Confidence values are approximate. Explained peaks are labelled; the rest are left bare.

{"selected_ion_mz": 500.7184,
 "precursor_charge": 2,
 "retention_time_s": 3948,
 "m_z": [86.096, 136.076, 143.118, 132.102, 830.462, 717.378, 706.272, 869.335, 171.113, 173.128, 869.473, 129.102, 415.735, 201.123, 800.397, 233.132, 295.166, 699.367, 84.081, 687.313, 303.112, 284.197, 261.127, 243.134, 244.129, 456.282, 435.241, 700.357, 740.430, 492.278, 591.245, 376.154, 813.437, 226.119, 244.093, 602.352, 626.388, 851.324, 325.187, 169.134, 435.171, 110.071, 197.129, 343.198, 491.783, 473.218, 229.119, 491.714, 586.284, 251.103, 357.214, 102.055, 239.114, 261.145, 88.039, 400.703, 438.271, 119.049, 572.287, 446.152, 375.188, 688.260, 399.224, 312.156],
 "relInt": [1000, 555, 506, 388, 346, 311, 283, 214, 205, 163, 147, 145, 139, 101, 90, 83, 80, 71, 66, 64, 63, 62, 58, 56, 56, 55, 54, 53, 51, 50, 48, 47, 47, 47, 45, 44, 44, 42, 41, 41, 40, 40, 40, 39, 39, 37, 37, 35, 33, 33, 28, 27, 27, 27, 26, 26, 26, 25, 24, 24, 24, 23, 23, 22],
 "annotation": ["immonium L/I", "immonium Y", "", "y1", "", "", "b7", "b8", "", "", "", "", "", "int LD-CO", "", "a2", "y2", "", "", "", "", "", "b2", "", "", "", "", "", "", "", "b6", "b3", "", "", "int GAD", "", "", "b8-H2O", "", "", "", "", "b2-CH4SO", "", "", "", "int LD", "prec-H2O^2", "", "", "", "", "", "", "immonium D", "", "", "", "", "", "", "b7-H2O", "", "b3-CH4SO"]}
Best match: M(ox)LDSGADYL [secure, 99%]
PTMs: oxidation on M1; Formula: C42H65N9O17S; Calculated mass: 999.4219 Da; Precursor mass error: +0.3 ppm; Bond coverage: 5 of 8; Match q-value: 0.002; Precursor neutral mass: 999.422 Da; Residues whose order the peaks leave open: M1-L2, S4-A6
Probably mixed in: GLIDKVNEL/2 at m/z 500.79, with b2 = 171.113 | y2 = 261.145 | b3 = 284.197 | y3 = 375.188 | b4 = 399.224 | y5 = 602.352 | b6 = 626.388 | y6 = 717.378 | b7 = 740.430 | y7 = 830.462 | b8 = 869.473

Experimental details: Derived from Homo sapiens. Recorded for this sample: run type: fraction series; strain: SK-N-MC expressing HLA-A*02:01; material: cells; health: Ewing sarcoma; treatment: interferon gamma; dose: 100 IU/mL; time: 24 h; extract: HLA class I peptides (bb7.2 immunoprecipitation); fraction: 10. The workflow contained no protease digestion step. Fragmentation: HCD; instrument: Orbitrap Fusion.